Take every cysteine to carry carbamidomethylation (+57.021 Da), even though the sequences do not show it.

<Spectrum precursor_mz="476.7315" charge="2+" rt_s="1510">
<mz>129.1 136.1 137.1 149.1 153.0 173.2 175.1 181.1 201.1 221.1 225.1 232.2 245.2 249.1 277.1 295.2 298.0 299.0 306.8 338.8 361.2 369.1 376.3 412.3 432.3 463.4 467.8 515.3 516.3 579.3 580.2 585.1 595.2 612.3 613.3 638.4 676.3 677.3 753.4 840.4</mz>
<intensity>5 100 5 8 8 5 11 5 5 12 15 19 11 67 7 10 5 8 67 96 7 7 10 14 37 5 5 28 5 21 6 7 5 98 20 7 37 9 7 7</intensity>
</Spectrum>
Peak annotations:
338.8: y_6^2
249.1: a_2
432.3: y_4
676.3: y_6
579.3: y_5
232.2: y_2
175.1: y_1
677.3: y_6 iso1
277.1: b_2
361.2: y_3
580.2: y_5 iso1
467.8: p-H2O^2
Rank 1: YLPM[Oxidation]AEGR
Certainty: 99%
Other possibilities: none close
Modifications: oxidation on M4
Precursor error: +0.0 ppm
Intensity explained: 40%
Cleavages seen: 6 of 7

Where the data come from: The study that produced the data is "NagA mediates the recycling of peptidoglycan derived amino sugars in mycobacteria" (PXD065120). Origin (species): Mycolicibacterium smegmatis. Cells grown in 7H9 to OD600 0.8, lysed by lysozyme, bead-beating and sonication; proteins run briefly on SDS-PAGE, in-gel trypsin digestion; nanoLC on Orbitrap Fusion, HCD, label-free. Peptides were produced with trypsin as the protease. Data were collected on Orbitrap Fusion. Low-resolution MS/MS; allow 0.5 m/z on fragment masses.